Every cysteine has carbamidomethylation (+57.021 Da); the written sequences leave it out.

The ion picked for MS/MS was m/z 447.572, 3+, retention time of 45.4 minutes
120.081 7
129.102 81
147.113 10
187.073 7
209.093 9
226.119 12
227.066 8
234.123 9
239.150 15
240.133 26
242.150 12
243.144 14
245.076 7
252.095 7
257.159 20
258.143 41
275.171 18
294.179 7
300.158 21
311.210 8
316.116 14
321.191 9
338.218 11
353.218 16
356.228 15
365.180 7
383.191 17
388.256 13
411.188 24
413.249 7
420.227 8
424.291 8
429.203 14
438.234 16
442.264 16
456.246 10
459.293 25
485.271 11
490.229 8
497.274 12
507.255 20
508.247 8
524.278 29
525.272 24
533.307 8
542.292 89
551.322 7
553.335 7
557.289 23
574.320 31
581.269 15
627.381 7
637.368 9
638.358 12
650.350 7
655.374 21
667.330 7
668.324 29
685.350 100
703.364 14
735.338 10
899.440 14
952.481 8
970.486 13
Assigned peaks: none
Best hit: no confident match
Measured neutral mass: 1339.694 Da

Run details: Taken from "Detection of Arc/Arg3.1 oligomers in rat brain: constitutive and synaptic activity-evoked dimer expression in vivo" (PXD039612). The sample was prepared from Rattus norvegicus. Peptides were generated by digestion with trypsin. Precursors were fragmented using HCD; instrument: Orbitrap Exploris 480.